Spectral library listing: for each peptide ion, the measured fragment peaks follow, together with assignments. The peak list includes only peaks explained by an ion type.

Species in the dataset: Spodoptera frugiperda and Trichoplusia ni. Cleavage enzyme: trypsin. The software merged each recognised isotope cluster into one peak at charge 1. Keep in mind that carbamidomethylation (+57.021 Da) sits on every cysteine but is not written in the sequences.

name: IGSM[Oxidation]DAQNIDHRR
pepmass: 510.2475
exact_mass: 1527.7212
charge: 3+
# mz	norm. int.	annotation
171.112	104	b2
175.119	166	y1
234.642	81	y3++
468.282	195	y3
505.269	114	y8++
562.783	270	y9++
699.820	59	y12-NH3++
1351.651	999	y12-CH4SO
1358.620	139	y11
1415.645	741	y12
Estimated probability: 99%

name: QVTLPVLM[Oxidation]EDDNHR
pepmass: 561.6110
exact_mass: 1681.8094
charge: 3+
# mz	norm. int.	annotation
169.134	127	internal-PV-CO
175.119	66	y1
185.165	226	internal-VL-CO
197.129	136	internal-PV
200.139	161	a2
213.160	86	internal-VL
228.135	59	b2
310.213	32	internal-LPV
312.156	65	b3-NH3
424.254	158	b4-H2O
426.224	63	y3
541.249	60	y4
572.758	32	y9++
620.380	153	b6-H2O
656.277	87	y5
785.320	311	y6
868.356	173	y7-CH4SO
932.354	228	y7
1045.437	410	y8
1177.559	179	y10-CH4SO
1241.558	999	y10
Estimated probability: 99%

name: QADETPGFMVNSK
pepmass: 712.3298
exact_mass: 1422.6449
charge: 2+
# mz	norm. int.	annotation
155.082	92	internal-PG
172.108	100	a2
182.093	48	b2-H2O
183.077	45	b2-NH3
200.103	56	b2
234.145	79	y2
245.077	119	internal-DE
297.119	74	b3-H2O
298.103	104	b3-NH3
302.151	71	internal-PGF
328.116	39	internal-DET-H2O
331.161	36	y3-NH3
346.126	45	internal-DET
348.189	154	y3
426.162	55	b4-H2O
427.146	34	b4-NH3
433.191	98	internal-PGFM
447.257	115	y4
527.211	51	b5-H2O
528.195	79	b5-NH3
532.260	87	internal-PGFMV
578.298	113	y5
646.298	49	internal-PGFMVN
725.366	54	y6
782.386	125	y7
828.355	56	b8-H2O
862.412	78	y8-NH3
879.441	999	y8
959.398	81	b9-H2O
980.488	131	y9
1058.466	39	b10-H2O
1109.527	44	y10
1224.561	158	y11
1295.602	42	y12
Estimated probability: 99%

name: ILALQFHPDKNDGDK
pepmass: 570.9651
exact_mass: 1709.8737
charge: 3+
# mz	norm. int.	annotation
129.102	46	y1-H2O
147.113	60	y1
157.133	40	internal-LA-CO
185.128	42	internal-LA
199.181	337	a2
227.175	172	b2
242.151	34	internal-LQ
298.213	34	b3
313.188	83	internal-ALQ
319.161	72	y3
586.772	35	y10++
650.804	44	y11++
676.330	47	y6
791.365	21	y7
870.391	19	y8-H2O
888.408	579	y8
1007.455	97	y9-H2O
1025.473	157	y9
1172.523	117	y10
1282.582	127	y11-H2O
1413.674	222	y12
1467.701	103	y13-NH3
1484.715	999	y13
1597.799	502	y14
Estimated probability: 99%

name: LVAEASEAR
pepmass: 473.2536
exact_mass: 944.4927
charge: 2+
# mz	norm. int.	annotation
171.113	12	internal-VA
173.093	20	internal-AE-CO
175.119	25	y1
185.165	370	a2
201.087	32	internal-AE
213.160	140	b2
246.156	60	y2
272.125	12	internal-AEA
284.198	26	b3
462.231	57	y4
533.269	199	y5
644.300	19	y6-H2O
662.312	166	y6
715.339	15	y7-H2O
716.326	19	y7-NH3
733.348	999	y7
832.417	101	y8
Estimated probability: 99%